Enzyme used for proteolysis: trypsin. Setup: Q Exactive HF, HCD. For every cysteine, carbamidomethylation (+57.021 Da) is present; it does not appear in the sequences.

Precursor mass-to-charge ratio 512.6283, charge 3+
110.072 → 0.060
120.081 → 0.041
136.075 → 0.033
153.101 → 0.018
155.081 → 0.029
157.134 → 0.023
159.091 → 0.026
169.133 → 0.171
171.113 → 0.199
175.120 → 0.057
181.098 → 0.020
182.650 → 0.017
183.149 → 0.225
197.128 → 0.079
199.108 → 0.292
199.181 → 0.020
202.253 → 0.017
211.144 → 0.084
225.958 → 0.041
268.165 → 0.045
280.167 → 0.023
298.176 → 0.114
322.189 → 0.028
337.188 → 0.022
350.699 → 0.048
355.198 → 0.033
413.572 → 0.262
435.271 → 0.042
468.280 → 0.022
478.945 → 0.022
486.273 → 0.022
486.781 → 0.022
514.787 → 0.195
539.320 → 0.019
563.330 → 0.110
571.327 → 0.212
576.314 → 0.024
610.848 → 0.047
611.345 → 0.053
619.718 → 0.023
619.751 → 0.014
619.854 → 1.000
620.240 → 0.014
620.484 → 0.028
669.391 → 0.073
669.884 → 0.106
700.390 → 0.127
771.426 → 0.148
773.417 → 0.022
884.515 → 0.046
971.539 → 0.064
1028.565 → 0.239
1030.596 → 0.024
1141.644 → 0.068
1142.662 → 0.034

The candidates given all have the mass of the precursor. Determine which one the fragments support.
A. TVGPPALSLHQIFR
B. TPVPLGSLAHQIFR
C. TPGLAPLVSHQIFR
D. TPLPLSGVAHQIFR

B, namely TPVPLGSLAHQIFR.

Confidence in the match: high
Peaks accounted for: 175.120 = y1; 322.189 = y2; 435.271 = y3; 563.330 = y4; 700.390 = y5; 350.699 = y5^2; 771.426 = y6; 884.515 = y7; 971.539 = y8; 486.273 = y8^2; 1028.565 = y9; 514.787 = y9^2; 1141.644 = y10; 571.327 = y10^2; 619.854 = y11^2; 413.572 = y11^3; 669.391 = y12^2; 478.945 = y13^3; 199.108 = b2; 298.176 = b3; 610.848 = y11-18^2; 611.345 = y11-17^2; 181.098 = b2-18; 280.167 = b3-18; 171.113 = a2; 169.133 = internal-PV-28; 183.149 = internal-PL-28; 197.128 = internal-PV; 211.144 = internal-PL; 268.165 = internal-PLG; 355.198 = internal-PLGS; 468.280 = internal-PLGSL; 539.320 = internal-PLGSLA; 110.072 = Imm-H; 120.081 = Imm-F